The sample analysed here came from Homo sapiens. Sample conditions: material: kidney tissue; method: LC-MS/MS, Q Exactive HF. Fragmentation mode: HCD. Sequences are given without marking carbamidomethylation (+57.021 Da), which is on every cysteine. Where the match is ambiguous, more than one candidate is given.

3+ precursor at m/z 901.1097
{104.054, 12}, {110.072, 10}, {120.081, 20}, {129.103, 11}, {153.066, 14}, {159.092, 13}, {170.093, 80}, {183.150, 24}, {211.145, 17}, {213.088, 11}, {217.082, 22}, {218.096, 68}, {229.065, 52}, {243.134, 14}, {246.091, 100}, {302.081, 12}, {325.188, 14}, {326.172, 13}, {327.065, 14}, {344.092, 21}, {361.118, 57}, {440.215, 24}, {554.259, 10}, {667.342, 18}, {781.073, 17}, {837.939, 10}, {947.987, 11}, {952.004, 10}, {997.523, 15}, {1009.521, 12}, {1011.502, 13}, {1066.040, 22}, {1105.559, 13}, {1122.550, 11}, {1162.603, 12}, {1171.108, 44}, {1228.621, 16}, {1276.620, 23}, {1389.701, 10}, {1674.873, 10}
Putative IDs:
- NMDPLNDNIATLLHQSSDKFVSEL	fairly confident
Mods: none | Chemical formula: C116H185N31O41S | Theoretical neutral mass: 2700.3065 Da | Matched intensity: 76% | Backbone bonds with an ion: 7 of 23 | Order taken from the database: N1-M2, P4-L5, N6-I9, A10-L12, H14-Q15, S16-L24
What each peak is: 1011.502 y9; 1276.620 y11; 1389.701 y12; 1674.873 y15; 837.939 y15 2+; 1066.040 y19 2+; 1171.108 y21 2+; 781.073 y21 3+; 1228.621 y22 2+; 246.091 b2; 361.118 b3; 243.134 y2-H2O; 1162.603 y21-NH3 2+; 229.065 b2-NH3; 344.092 b3-NH3; 218.096 a2; 183.150 internal PL-CO; 211.145 internal PL; 213.088 internal DP; 217.082 internal SE; 325.188 internal PLN; 326.172 internal DPL; 440.215 internal DPLN; 554.259 internal PLNDN; 667.342 internal PLNDNI; 104.054 Imm-M; 110.072 Imm-H; 120.081 Imm-F